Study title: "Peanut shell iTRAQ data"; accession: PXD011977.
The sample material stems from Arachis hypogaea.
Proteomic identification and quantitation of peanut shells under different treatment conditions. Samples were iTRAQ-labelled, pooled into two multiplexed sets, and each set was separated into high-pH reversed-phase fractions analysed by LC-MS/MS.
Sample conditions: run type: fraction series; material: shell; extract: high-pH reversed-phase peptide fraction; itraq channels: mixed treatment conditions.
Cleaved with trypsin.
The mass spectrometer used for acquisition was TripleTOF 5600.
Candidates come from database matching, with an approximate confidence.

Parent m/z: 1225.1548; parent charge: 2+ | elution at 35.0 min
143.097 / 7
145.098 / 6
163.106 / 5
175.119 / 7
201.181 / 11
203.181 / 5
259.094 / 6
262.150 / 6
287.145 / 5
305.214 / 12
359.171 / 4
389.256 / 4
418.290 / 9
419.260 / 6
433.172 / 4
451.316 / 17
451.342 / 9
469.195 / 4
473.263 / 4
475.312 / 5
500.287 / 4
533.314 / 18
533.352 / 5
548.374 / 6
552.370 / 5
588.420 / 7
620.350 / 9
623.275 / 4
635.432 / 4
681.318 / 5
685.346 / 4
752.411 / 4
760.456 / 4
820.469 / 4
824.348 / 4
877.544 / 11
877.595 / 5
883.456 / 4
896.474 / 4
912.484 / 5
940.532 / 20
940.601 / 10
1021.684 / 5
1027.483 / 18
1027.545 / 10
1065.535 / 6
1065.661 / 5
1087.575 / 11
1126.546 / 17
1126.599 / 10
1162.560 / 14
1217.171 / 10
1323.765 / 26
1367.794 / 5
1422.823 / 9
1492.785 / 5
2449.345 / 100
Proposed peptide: (+304.21)-IDSYEDVPAYDELALK(+304.21)
Chance of being right: 0.90
Modifications: an iTRAQ 8-plex tag on the N-terminus and an iTRAQ 8-plex tag on K16
Chemical formula: C97[13C]14H173N23[15N]2O36
Calculated monoisotopic mass: 2448.2885 Da
Precursor error: +2.7 ppm
Intensity explained: 26%
Cleavages seen: 8 of 15
Protein's organism: Arachis hypogaea
Marked peaks: y1 (451.32), y3 (635.43), y5 (877.54), y9 (1323.77), y10 (1422.82), b1 (418.29), b2 (533.31), b3 (620.35), b6 (1027.48), b7 (1126.55)